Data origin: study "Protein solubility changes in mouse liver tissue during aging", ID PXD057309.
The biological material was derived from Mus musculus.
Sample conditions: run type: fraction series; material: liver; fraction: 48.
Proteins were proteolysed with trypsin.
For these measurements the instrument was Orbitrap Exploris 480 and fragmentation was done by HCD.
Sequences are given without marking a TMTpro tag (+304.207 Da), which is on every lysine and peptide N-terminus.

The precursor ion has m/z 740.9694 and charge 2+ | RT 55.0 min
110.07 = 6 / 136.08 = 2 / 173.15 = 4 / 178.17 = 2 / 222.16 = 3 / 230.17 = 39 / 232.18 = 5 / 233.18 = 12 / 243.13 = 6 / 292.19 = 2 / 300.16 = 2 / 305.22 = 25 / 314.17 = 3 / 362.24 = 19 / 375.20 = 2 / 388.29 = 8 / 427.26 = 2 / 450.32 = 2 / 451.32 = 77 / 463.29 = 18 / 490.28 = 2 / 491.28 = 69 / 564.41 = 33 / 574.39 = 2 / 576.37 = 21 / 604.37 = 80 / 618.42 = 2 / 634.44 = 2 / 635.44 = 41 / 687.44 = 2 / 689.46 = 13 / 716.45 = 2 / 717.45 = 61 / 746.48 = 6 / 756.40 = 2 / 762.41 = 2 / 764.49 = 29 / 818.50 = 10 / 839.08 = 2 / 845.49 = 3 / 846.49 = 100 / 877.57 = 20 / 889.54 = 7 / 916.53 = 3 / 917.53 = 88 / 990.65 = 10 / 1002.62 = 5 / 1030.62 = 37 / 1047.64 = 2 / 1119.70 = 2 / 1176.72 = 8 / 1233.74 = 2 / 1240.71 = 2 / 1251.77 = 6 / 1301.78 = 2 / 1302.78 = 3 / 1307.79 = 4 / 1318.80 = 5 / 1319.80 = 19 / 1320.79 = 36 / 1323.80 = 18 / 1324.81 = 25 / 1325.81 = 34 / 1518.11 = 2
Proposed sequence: GELLEAIK
Posterior probability: 99%
PTMs: only the fixed ones | Chemical formula: C55[13C]14H119N11[15N]4O19 | Theoretical neutral mass: 1479.9158 Da | Matched intensity: 74% | Bond coverage: 7 of 7 | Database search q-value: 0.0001 | Protein match: Superoxide dismutase [Mn], mitochondrial (Sod2, P09671) | Organism: Mus musculus | Precursor neutral mass: 1479.924 Da | Residues whose order the peaks leave open: none
Ion assignments:
451.32: y1
564.41: y2
635.44: y3
764.49: y4
877.57: y5
990.65: y6
1119.70: y7
362.24: b1
491.28: b2
604.37: b3
717.45: b4
846.49: b5
917.53: b6
1030.62: b7
618.42: y3-NH3
746.48: y4-H2O
463.29: a2
576.37: a3
689.46: a4
818.50: a5
889.54: a6
1002.62: a7
243.13: internal EL
314.17: internal LEA
427.26: internal LLEA
305.22: cleaved tag